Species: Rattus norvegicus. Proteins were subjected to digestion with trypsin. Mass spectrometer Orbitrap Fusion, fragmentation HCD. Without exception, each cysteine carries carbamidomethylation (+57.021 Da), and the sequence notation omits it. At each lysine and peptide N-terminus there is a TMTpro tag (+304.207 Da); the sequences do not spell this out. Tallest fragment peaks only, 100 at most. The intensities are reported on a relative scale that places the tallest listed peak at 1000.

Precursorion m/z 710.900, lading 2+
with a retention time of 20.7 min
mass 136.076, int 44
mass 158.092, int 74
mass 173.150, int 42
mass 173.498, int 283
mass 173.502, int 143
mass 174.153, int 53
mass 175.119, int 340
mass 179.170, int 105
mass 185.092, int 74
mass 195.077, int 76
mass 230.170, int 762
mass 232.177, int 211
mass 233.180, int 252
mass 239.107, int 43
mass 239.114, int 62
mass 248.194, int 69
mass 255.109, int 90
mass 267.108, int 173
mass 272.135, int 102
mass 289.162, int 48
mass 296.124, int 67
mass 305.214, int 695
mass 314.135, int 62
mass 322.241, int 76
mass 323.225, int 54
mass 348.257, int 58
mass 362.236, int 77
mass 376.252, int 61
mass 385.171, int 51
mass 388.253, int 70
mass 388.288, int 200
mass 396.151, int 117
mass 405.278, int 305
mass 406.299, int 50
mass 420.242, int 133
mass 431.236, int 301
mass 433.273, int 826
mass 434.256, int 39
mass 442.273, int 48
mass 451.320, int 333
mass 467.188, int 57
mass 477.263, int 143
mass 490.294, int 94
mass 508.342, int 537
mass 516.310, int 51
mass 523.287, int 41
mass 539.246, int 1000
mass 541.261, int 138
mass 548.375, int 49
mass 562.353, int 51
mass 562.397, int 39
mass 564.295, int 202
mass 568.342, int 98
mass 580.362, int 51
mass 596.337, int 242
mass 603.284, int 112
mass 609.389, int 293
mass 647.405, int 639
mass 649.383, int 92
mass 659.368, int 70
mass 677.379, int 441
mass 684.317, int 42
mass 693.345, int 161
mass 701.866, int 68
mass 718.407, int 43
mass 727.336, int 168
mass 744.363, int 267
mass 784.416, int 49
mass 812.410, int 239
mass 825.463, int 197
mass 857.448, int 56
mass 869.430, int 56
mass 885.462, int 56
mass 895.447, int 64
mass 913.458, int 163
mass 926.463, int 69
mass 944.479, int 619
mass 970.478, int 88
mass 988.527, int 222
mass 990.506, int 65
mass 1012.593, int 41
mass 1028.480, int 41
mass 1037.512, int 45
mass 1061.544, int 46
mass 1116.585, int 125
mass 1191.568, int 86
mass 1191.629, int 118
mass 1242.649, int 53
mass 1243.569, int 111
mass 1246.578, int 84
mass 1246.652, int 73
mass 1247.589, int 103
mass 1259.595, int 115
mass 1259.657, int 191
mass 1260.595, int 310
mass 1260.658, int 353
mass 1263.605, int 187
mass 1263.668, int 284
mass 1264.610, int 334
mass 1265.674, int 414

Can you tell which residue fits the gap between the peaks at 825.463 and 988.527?
It works out to 163.064, which fits tyrosine (Y) (residue mass 163.063).

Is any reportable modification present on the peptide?
Modifications to report: none.

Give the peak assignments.
  451.320 y1
  508.342 y2
  609.389 y3
  825.463 y5
  988.527 y6
  433.273 b1
  596.337 b2
  812.410 b4
  913.458 b5
  970.478 b6
  895.447 b5-H2O
  405.278 a1
  568.342 a2
  784.416 a4
  885.462 a5
  136.076 immonium Y
  305.214 intact tag

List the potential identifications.
QYDTTGK (highly likely, 85%)

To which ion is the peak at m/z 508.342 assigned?
m/z: 508.342 | Ion: y2 | Description: the last 2 residues (GK), charge 1+

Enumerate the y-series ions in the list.
y1, y2, y3, y5 and y6.

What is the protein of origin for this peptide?
Tether containing UBX domain for GLUT4 (Aspscr1, A6HLH6), residues 174 to 180.